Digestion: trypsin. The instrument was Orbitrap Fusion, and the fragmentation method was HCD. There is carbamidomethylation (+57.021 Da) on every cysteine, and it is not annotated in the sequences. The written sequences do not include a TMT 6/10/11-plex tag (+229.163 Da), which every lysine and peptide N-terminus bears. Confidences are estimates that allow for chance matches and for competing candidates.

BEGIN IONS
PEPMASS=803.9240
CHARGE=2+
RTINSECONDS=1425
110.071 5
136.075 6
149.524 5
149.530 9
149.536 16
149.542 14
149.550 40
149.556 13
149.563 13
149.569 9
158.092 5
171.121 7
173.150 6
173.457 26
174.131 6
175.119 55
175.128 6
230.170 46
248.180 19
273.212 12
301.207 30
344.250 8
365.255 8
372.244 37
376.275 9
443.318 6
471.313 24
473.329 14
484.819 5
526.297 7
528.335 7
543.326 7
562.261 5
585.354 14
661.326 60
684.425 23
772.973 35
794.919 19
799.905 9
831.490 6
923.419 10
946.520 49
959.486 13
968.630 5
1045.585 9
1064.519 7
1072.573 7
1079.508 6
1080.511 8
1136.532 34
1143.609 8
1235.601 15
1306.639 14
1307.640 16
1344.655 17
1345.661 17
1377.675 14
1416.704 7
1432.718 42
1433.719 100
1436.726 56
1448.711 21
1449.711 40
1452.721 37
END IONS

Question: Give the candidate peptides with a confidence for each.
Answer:
1) AAVGGVFDVSNADR, very strong

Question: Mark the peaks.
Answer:
* 158.092 = y1-17
* 175.119 = y1
* 230.170 = whole tag
* 273.212 = a1
* 301.207 = b1
* 344.250 = a2
* 372.244 = b2
* 443.318 = a3
* 471.313 = b3
* 528.335 = b4
* 562.261 = y5
* 585.354 = b5
* 661.326 = y6
* 684.425 = b6
* 794.919 = precursor-18^2+
* 831.490 = b7
* 923.419 = y8
* 946.520 = b8
* 1045.585 = b9
* 1079.508 = y10
* 1136.532 = y11
* 1235.601 = y12
* 1306.639 = y13
* 1307.640 = y13 M+1
* 1432.718 = b13

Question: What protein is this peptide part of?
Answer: Creatine kinase B-type (CKB, P12277), residues 328 to 341.

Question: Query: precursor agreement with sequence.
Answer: The m/z calculates to 803.9230, so the error is +1.3 ppm.

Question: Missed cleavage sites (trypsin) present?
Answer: No site was missed.

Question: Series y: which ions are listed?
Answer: y1, y5, y6, y8, y10, y11, y12 and y13.